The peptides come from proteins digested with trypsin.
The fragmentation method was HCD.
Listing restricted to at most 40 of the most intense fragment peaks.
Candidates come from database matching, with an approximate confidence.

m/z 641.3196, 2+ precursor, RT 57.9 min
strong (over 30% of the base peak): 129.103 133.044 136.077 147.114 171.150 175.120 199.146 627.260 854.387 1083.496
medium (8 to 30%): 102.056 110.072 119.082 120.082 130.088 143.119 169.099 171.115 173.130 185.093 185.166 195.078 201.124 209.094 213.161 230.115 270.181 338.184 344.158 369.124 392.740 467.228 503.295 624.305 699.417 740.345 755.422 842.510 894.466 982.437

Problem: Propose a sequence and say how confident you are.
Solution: VVTQNIC[+57.0215]Q[+0.9840]YR
Match confidence: 99%

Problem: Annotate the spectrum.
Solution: 133.044 imm(C(cam)) | 136.077 imm(Y) | 171.150 a2 | 173.130 VT-CO internal | 175.120 y1 | 199.146 b2 | 201.124 VT internal | 230.115 TQ internal | 338.184 y2 | 344.158 TQN internal | 467.228 y3 | 627.260 y4 | 740.345 y5 | 854.387 y6 | 1083.496 y8

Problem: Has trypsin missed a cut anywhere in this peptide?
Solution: Missed cleavages: none.